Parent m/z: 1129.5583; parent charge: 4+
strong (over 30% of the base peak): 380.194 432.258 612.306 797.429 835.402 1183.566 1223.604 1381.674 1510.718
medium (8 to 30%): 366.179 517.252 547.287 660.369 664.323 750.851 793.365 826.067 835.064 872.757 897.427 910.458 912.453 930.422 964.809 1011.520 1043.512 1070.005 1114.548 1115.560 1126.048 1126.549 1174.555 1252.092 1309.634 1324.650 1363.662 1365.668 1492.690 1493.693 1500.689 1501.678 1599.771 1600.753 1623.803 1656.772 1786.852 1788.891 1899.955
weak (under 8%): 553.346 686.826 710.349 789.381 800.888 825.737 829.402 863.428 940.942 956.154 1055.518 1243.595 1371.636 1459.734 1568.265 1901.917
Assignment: LHEHFEHLAQEEVGHSSGLIDHILYLEGTPDVDHLDAVSR (confident, 99%)
Modifications: none
Monoisotopic mass: 4514.1891 Da
Explained intensity: 85%
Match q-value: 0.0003
From protein: Bacterioferritin (bfrA, A0A0K2G9N6)
Organism: Nitrospira moscoviensis
Precursor neutral mass: 4514.204 Da
Order not fixed by the main ion series: L1-E3, Q10-E11, S17-I20, A37-R40
Peak annotations: 366.179 internal-IDH, 380.194 b3, 432.258 y4, 517.252 b4, 547.287 y5, 612.306 y11++, 660.369 y6, 664.323 b5, 750.851 b12++, 789.381 b21+++, 793.365 b6, 797.429 y7, 835.064 b22+++, 835.402 b22+++ iso1, 872.757 b23+++, 897.427 b15++, 910.458 b24+++, 912.453 y8, 930.422 b7, 940.942 b16++, 964.809 b25+++, 1011.520 y9, 1043.512 b8, 1114.548 b9, 1115.560 b9 iso1, 1126.048 b20++, 1126.549 y10, 1174.555 b21-H2O++, 1183.566 b21++, 1223.604 y11, 1243.595 b22-NH3++, 1252.092 b22++, 1324.650 y12, 1363.662 y13-H2O, 1371.636 b11, 1381.674 y13, 1492.690 y14-H2O, 1493.693 y14-NH3, 1500.689 b12, 1510.718 y14, 1599.771 b13, 1623.803 y15, 1656.772 b14, 1786.852 y16, 1899.955 y17

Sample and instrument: Sample: Nitrospira moscoviensis. The proteins were cleaved with trypsin. Acquisition was done on Q Exactive.